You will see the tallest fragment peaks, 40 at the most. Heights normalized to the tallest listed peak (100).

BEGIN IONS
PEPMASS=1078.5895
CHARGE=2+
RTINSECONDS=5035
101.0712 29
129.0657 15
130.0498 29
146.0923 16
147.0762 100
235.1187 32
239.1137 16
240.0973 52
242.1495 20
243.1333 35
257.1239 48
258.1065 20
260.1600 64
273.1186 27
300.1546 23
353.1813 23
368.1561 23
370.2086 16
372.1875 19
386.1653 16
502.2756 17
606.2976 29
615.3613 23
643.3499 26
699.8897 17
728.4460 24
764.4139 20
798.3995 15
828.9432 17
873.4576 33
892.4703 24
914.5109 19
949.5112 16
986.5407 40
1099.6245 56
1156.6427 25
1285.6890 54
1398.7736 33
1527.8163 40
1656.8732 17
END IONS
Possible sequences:
1) GSGAVPHPAVLIGELEQQLLQ (0.99)
Mods: none
Calculated mass: 2155.1637 Da
Precursor error: +0.3 ppm
Cleavages seen: 13 of 20
Organism: Drosophila melanogaster
Observed mass: 2155.164 Da
Peptide ends: one end was not made by the enzyme
Residues the ladder does not order: G1-A4, P6-H7, P8-V10
Interpreted peaks: 101.0712 (imm Q), 129.0657 (y1-H2O), 130.0498 (y1-NH3), 147.0762 (y1), 235.1187 (int(PH)), 240.0973 (int(EQ-H2O)), 242.1495 (y2-H2O), 243.1333 (y2-NH3), 257.1239 (int(QQ)), 258.1065 (int(EQ)), 260.1600 (y2), 273.1186 (b4), 300.1546 (int(IGE)), 368.1561 (int(EQQ-H2O)), 370.2086 (int(QQL)), 372.1875 (b5), 386.1653 (int(EQQ)), 502.2756 (int(PHPAV)), 606.2976 (b7), 615.3613 (int(PHPAVL)), 643.3499 (b14(2+)), 699.8897 (b15(2+)), 764.4139 (b16(2+)), 873.4576 (b10), 892.4703 (b18(2+)), 986.5407 (b11), 1099.6245 (b12), 1156.6427 (b13), 1285.6890 (b14), 1398.7736 (b15), 1527.8163 (b16)

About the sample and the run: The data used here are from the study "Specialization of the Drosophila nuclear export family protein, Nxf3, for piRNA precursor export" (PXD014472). Material from Drosophila melanogaster was analysed. Proteins were subjected to digestion with trypsin. How were the spectra acquired? On Q Exactive HF, using HCD.